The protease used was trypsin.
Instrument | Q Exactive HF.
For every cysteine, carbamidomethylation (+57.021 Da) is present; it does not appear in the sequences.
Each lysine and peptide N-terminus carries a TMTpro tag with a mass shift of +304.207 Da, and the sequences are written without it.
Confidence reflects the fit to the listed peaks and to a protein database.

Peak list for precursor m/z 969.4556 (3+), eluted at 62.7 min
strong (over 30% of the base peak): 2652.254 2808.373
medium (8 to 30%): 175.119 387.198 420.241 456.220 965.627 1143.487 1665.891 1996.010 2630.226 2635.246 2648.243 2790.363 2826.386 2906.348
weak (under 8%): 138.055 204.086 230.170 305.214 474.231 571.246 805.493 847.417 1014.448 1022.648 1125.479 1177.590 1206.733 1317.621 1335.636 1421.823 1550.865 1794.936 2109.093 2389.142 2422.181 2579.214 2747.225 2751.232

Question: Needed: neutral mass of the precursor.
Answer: Using (m/z − 1.00728) × 3, the mass is 2905.345 Da.

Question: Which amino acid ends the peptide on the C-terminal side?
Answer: R = arginine.

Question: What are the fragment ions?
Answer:
- 175.12: y1 +R
- 387.20: y3 +PD
- 420.24: b1 +D
- 965.63: b3 +LK
- 1022.65: b4 +G
- 1206.73: b6 +PS
- 1421.82: b8 +SQ
- 1550.87: b9 +E
- 1665.89: b10 +D
- 1794.94: b11 +E
- 1996.01: b14 +SGG
- 2109.09: b15 +I
- 456.22: y4-H3PO4
- 571.25: y5-H3PO4
- 1014.45: y10-H3PO4
- 1143.49: y11-H3PO4
- 2389.14: y20-H3PO4
- 2422.18: b18-H3PO4
- 2906.35: p
- 305.21: whole tag

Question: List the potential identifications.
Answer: DLKGPSSQEDESGGIEDS[+79.9663]PDR, probability 98%

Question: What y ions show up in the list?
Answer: y1 and y3.

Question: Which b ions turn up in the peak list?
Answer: b1, b3, b4, b6, b8, b9, b10, b11, b14 and b15.